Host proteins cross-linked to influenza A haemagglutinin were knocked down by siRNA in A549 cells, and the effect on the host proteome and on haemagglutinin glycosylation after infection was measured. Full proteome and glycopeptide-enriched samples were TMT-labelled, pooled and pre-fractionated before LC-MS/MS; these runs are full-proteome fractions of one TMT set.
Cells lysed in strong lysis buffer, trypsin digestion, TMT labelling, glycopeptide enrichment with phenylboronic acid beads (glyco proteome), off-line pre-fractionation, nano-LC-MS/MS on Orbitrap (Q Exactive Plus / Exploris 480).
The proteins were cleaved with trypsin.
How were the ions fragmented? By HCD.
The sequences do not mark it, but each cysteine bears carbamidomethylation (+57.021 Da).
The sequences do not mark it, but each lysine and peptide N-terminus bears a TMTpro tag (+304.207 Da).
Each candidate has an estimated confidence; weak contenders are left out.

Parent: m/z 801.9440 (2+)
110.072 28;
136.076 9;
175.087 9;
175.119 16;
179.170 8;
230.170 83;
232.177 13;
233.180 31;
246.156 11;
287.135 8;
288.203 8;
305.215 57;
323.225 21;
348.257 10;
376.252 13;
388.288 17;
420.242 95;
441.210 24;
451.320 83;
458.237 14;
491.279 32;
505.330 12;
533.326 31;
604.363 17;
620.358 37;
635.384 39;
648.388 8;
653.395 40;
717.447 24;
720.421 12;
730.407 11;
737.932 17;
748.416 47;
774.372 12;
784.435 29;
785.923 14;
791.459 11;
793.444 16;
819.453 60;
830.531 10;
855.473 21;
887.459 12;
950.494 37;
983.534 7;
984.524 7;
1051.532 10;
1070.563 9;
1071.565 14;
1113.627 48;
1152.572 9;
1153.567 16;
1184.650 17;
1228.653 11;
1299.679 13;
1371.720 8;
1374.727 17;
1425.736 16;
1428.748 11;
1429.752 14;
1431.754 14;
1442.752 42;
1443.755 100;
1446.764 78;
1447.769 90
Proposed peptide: DLSQAMW[Oxidation]K
Confidence: 0.99
Next best: nothing close
Modified residues: oxidation on W7
Elemental formula: C59[13C]14H117N13[15N]4O20S
Theoretical neutral mass: 1601.8733 Da
Precursor mass error: +0.1 ppm
Explained intensity: 39%
Cleavages seen: 7 of 7
From protein: Unconventional myosin-Ib (MYO1B, O43795)
Protein positions: 537-544
Protein's organism: Homo sapiens
Order taken from the database: none
Annotation: 451.320: y1 | 653.395: y2 | 784.435: y3 | 855.473: y4 | 983.534: y5 | 1070.563: y6 | 420.242: b1 | 533.326: b2 | 620.358: b3 | 748.416: b4 | 819.453: b5 | 950.494: b6 | 1152.572: b7 | 635.384: y2-H2O | 730.407: b4-H2O | 505.330: a2 | 720.421: a4 | 791.459: a5 | 287.135: internal SQA | 305.215: cleaved tag